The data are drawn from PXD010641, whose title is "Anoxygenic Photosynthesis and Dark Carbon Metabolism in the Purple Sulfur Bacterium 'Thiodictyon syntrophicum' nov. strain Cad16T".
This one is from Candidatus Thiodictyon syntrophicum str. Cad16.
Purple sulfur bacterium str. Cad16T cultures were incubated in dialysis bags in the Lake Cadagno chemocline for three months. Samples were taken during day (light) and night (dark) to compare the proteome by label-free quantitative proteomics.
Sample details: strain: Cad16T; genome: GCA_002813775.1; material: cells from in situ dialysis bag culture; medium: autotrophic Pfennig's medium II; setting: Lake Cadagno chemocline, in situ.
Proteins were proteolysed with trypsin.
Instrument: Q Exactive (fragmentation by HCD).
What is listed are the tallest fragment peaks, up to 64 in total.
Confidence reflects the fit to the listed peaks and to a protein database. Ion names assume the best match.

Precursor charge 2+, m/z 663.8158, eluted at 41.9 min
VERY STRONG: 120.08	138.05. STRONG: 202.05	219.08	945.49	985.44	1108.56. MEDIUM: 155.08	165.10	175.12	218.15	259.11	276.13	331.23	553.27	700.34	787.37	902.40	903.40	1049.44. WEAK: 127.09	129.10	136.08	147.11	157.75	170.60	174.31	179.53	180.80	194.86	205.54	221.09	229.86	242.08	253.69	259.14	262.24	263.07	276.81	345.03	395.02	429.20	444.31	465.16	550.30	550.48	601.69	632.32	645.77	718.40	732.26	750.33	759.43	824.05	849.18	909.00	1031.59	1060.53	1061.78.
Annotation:
147.11 y1
218.15 y2
331.23 y3
444.31 y4
759.43 y7
945.49 y9
1108.56 y10
219.08 b2
129.10 y1-H2O
155.08 b2-CH4SO
429.20 int(DEAI)
465.16 int(YGED)
136.08 Imm-Y
Candidate: AM[Oxidation]YGEDEAILAK
Conf.: 99%
Modified residues: oxidation on M2; Chemical formula: C57H91N13O21S; Calculated mass: 1325.6173 Da; Explained intensity: 31%; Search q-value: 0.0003; Protein match: Triosephosphate isomerase (tpiA, A0A2K8UDZ5); Organism: Candidatus Thiodictyon; Order taken from the database: A1-M2, G4-E5, D6-A8